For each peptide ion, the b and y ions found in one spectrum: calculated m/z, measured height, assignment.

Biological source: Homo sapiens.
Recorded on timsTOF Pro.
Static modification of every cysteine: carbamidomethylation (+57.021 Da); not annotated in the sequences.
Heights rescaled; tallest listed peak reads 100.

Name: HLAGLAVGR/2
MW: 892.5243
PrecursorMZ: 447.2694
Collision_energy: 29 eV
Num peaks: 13
232.140 10 y2
251.150 14 b2
322.187 5 b3
331.209 5 y3
379.209 8 b4
402.246 8 y4
492.293 8 b5
515.330 12 y5
563.330 16 b6
572.352 15 y6
643.389 100 y7
719.420 7 b8
756.473 96 y8

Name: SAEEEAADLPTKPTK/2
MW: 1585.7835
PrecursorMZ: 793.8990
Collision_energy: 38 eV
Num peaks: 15
345.213 100 y3
417.162 60 b4
473.308 16 y4
546.204 48 b5
617.241 43 b6
671.409 55 y6
688.278 33 b7
784.493 33 y7
803.305 42 b8
899.520 30 y8
916.389 50 b9
970.557 69 y9
1041.594 41 y10
1170.636 57 y11
1242.585 16 b12

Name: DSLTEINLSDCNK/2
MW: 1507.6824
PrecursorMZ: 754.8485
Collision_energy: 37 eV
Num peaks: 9
316.150 61 b3
417.198 100 b4
546.241 37 b5
659.325 25 b6
963.456 6 y8
973.484 18 b9
1088.511 20 b10
1092.499 29 y9
1193.547 23 y10

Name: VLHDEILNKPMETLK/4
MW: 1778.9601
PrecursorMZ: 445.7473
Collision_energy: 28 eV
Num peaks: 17
350.219 30 b3
361.245 70 y3
465.246 34 b4
490.287 36 y4
580.327 32 b10++
594.288 61 b5
621.328 36 y5
707.372 21 b6
718.380 100 y6
784.411 50 y13++
817.435 47 b14++
820.456 47 b7
846.475 28 y7
934.499 23 b8
960.518 25 y8
1062.594 40 b9
1073.602 33 y9

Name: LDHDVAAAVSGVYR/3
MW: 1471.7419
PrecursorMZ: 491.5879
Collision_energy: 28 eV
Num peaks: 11
338.182 99 y2
437.251 100 y3
481.204 55 b4
494.272 85 y4
580.273 82 b5
581.304 85 y5
651.310 95 b6
680.373 92 y6
722.347 62 b7
751.410 83 y7
793.384 70 b8

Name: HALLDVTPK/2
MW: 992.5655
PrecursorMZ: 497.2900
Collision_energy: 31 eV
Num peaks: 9
244.166 82 y2
322.187 79 b3
435.271 99 b4
550.298 100 b5
559.309 38 y5
649.367 99 b6
672.393 75 y6
750.414 67 b7
856.514 56 y8

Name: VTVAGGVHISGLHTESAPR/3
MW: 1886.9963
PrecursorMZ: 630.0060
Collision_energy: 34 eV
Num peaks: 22
201.123 33 b2
430.241 44 y4
484.251 34 y9++
527.767 27 y10++
559.283 41 y5
584.309 51 y11++
652.839 36 y12++
660.331 16 y6
702.373 27 y13++
721.399 73 b8
730.884 59 y14++
759.395 31 y15++
773.405 31 b16++
794.913 31 y16++
797.390 16 y7
844.447 35 y17++
894.971 100 y18++
910.474 14 y8
967.496 36 y9
1054.528 47 y10
1167.612 38 y11
1304.671 17 y12

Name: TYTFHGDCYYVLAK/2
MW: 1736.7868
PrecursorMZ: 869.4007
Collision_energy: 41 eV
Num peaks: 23
218.150 30 y2
265.118 22 b2
331.234 32 y3
366.166 60 b3
430.302 37 y4
513.234 21 b4
593.366 47 y5
650.293 100 b5
707.315 20 b6
756.429 13 y6
822.342 35 b7
916.460 25 y7
982.372 39 b8
1031.487 21 y8
1088.508 97 y9
1145.436 47 b9
1225.567 38 y10
1308.499 19 b10
1372.635 9 y11
1407.567 23 b11
1473.683 11 y12
1520.651 12 b12
1591.689 12 b13